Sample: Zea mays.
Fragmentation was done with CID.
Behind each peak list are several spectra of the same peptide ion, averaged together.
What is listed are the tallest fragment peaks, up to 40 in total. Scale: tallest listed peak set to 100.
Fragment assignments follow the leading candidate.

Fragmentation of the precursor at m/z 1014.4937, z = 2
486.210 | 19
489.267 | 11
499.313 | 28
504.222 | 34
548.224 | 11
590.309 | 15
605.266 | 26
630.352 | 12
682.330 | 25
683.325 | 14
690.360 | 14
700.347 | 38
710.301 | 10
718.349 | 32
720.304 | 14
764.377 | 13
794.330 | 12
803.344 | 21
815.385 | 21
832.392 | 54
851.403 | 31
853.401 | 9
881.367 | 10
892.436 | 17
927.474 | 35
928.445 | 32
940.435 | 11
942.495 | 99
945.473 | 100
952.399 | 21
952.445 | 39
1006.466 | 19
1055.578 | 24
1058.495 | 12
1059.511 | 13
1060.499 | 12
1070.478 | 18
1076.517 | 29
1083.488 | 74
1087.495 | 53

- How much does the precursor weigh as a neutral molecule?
  Taking the proton mass 1.00728 off the m/z and then multiplying by 2 gives 2026.973 Da.

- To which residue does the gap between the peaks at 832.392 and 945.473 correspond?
  With a residue mass of 113.084, leucine or isoleucine (L/I) matches the gap of 113.081.

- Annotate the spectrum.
  486.21 [b5-H2O]; 489.27 [y5]; 504.22 [b5]; 590.31 [y6]; 605.27 [b6]; 690.36 [a7]; 700.35 [b7-H2O]; 718.35 [b7]; 764.38 [y8]; 815.39 [b8-NH3]; 832.39 [b8]; 851.40 [y9]; 927.47 [b9-H2O]; 928.45 [b9-NH3]; 945.47 [b9]; 952.45 [y10]; 1058.50 [b10-H2O]; 1059.51 [b10-NH3]; 1060.50 [b10-NH3 M+1]; 1076.52 [b10]; 1083.49 [y11]

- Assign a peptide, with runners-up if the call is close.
  SSVTETLNIMTSSSTGQTAL
Confidence: 99%
Also possible: none close

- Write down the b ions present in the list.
  b5, b6, b7, b8, b9 and b10.

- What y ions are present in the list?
  y5, y6, y8, y9, y10 and y11.